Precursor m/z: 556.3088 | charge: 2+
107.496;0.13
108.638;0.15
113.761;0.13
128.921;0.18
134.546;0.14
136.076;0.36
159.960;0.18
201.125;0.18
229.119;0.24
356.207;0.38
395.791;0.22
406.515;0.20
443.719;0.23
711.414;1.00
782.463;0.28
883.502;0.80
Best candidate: VETAPTQLPR
How sure: favoured
Observed mass: 1110.603 Da
Peak assignments:
- 201.13: a2+
- 229.12: b2+
- 356.21: y6++
- 711.41: y6+
- 782.46: y7+
- 883.50: y8+

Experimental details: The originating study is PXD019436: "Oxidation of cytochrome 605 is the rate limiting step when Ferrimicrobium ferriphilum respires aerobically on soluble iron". The sample was sourced from Ferrimicrobium acidiphilum DSM 19497. Conditions of this sample: strain: DSM 19497; material: cells. Digestion protease: trypsin. Acquired on Orbitrap Fusion with HCD.